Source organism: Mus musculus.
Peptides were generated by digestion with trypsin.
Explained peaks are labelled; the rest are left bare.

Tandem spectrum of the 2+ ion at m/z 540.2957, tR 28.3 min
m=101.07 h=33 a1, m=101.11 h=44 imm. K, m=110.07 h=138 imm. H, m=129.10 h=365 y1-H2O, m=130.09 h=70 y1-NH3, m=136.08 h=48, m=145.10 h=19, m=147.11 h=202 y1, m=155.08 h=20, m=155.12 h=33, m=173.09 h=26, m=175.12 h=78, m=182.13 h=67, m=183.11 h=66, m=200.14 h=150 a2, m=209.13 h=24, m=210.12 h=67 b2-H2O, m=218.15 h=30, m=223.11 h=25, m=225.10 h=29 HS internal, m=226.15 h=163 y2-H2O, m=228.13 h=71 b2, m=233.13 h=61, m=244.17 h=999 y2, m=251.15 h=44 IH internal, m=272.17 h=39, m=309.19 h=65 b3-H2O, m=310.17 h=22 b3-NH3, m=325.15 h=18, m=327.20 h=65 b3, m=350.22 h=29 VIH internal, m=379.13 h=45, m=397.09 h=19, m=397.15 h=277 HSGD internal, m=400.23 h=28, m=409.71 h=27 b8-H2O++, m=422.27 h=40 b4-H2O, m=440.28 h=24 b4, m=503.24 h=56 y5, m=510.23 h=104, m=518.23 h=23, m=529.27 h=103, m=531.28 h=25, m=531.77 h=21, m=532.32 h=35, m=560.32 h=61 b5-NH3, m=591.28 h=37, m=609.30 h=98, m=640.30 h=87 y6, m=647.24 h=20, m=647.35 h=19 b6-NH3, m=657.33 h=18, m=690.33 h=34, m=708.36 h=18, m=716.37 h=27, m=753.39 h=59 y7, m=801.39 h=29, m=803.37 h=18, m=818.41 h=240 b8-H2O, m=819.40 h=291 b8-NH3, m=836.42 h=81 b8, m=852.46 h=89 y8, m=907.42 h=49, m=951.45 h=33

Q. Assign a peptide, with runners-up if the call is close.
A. QVVIHSGDPK
How sure: 0.99

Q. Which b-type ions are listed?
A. b2, b3, b4 and b8.

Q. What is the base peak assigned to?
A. m/z 244.17 is due to y2, that is, the last 2 residues (PK), charge 1+.

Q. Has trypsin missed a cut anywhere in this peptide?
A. None.